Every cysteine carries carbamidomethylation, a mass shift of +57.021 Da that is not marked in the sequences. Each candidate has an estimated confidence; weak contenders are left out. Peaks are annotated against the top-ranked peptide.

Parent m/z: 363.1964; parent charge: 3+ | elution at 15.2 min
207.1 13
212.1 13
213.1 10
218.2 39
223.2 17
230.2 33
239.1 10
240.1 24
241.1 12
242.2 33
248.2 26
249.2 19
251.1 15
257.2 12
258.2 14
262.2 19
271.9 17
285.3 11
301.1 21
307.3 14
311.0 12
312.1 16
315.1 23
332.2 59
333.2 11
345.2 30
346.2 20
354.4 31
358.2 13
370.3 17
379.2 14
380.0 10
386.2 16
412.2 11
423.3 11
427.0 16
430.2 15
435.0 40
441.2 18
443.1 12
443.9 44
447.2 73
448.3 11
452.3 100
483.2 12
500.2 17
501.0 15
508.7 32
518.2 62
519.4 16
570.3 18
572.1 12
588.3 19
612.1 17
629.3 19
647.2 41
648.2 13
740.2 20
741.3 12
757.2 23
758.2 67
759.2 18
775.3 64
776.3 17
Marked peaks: y2 at 218.2, y3 at 332.2, y4 at 447.2, y5 at 518.2, y6 at 647.2, y7 at 775.3, y8^2+ at 452.3, y9^2+ at 508.7, b5 at 570.3, y4-NH3 at 430.2, y3-NH3 or y6-H2O^2+ at 315.1, b7^2+ or y7-H2O^2+ at 379.2, y4 M+1 at 448.3, y5 M+1 at 519.4, y6 M+1 at 648.2, y7 M+1 at 776.3
Leading candidate: ALKQEADNAK, probability 99%
Mods: none | Chemical formula: C45H78N14O17 | Precursor mass error: +0.4 ppm | Bond coverage: 8 of 9 | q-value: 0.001 | Protein: Fructosamine deglycase FrlB (frlB, O32157) | Precursor neutral mass: 1086.567 Da | Residues whose order the peaks leave open: A9-K10

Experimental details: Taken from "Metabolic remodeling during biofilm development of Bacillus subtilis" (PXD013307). Sample: Bacillus subtilis subsp. subtilis NCIB 3610 = ATCC 6051 = DSM 10. Sample conditions: strain: NCIB 3610; material: pellicle biofilm cells; time: 28 h. Protein cleavage by trypsin. The fragments were produced by HCD. Fragment m/z values are accurate only to about 0.5.